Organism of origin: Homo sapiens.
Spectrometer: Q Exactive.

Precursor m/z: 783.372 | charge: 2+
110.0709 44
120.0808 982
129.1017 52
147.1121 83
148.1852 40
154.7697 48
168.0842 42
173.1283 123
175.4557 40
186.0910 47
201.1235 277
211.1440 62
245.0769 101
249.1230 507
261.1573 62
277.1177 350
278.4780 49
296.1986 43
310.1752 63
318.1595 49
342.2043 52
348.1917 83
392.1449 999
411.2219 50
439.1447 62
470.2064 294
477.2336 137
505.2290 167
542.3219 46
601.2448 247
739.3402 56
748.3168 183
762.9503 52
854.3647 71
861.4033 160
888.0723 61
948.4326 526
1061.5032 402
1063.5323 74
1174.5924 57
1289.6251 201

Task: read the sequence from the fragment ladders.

Precursor m/z 783.372 at 2+ works out to 1564.729 Da neutral mass.

y series, reading in from the C-terminus, initial value water plus a proton (19.018):
y1 147.1121: +128.0943 = K
y2 310.1752: +163.0631 = Y
y3 470.2064: +160.0312 = C(+57.02)
y4 601.2448: +131.0384 = M
y5 748.3168: +147.0720 = F
y6 861.4033: +113.0865 = L/I
y7 948.4326: +87.0293 = S
y8 1061.5032: +113.0706 = L/I
y9 1174.5924: +113.0892 = L/I
y10 1289.6251: +115.0327 = D
The gap from the last y ion to the whole peptide (MH+) is 276.11, which corresponds to a gap consistent with E + F

The b-ion series, read from the N-terminus, with a start of 1.007 (one proton):
b2 277.1177: +276.1104 = a gap consistent with E + F
b3 392.1449: +115.0272 = D
b4 505.2290: +113.0841 = L/I

These steps get as far as [gap 276.1104]DLLSLFMC[Carbamidomethyl]YK, leaving the gaps open. Each L may be isoleucine.

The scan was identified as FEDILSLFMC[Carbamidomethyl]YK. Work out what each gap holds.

FE weighs 276.111, for the gap of 276.1104.
Whole peptide: calculated 1564.731 Da, measured 1564.729.

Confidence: secure, 99%
Matched peaks: y1 147.1121 | y2 310.1752 | y3 470.2064 | y4 601.2448 | y5 748.3168 | y6 861.4033 | y7 948.4326 | y8 1061.5032 | y9 1174.5924 | y10 1289.6251 | b2 277.1177 | b3 392.1449 | b4 505.2290 | y1-H2O 129.1017 | a2 249.1230 | a4 477.2336 | LS-CO internal 173.1283 | LS internal 201.1235 | ED internal 245.0769 | LF internal 261.1573 | DIL internal 342.2043 | SLF internal 348.1917 | FMC[Carbamidomethyl] internal 439.1447 | immonium F 120.0808